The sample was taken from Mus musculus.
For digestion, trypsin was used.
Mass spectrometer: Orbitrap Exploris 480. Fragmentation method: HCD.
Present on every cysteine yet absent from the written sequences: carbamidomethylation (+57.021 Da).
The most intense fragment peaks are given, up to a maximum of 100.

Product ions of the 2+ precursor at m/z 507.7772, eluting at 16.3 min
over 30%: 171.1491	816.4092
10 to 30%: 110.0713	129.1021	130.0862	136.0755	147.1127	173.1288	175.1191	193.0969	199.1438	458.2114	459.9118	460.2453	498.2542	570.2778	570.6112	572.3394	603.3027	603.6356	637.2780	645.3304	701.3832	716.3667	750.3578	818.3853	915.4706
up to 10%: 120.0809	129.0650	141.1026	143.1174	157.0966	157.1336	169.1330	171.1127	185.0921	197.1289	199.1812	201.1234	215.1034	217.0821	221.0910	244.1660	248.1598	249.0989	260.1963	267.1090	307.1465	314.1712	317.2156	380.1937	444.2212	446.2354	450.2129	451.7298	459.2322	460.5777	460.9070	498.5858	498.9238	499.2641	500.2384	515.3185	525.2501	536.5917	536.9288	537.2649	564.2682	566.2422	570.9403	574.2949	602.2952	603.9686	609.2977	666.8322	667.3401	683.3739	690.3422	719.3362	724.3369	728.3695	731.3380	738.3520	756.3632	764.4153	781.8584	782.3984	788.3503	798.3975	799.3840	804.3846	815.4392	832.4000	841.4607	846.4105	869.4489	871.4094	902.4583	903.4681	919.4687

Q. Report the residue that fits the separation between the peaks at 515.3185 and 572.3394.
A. A difference of 57.0209 is observed; it matches glycine (G), residue mass 57.0215.

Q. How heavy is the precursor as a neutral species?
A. (m/z − 1.00728) × 2 = 1013.540 Da.

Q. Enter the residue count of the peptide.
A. 10 amino acid residues.

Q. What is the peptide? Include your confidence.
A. VVDEGPTGIK, probability 99%

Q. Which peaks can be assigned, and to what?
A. 147.1127 y1 | 260.1963 y2 | 317.2156 y3 | 515.3185 y5 | 572.3394 y6 | 701.3832 y7 | 816.4092 y8 | 915.4706 y9 | 199.1438 b2 | 314.1712 b3 | 500.2384 b5 | 129.1021 y1-H2O | 130.0862 y1-NH3 | 683.3739 y7-H2O | 798.3975 y8-H2O | 799.3840 y8-NH3 | 171.1491 a2 | 499.2641 precursor-NH3^2+

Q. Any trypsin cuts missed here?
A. Missed sites: 0.

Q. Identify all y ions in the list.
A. y1, y2, y3, y5, y6, y7, y8 and y9.

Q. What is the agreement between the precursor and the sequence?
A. Calculated m/z: 507.7769; error: +0.5 ppm.

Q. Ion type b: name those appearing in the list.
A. b2, b3 and b5.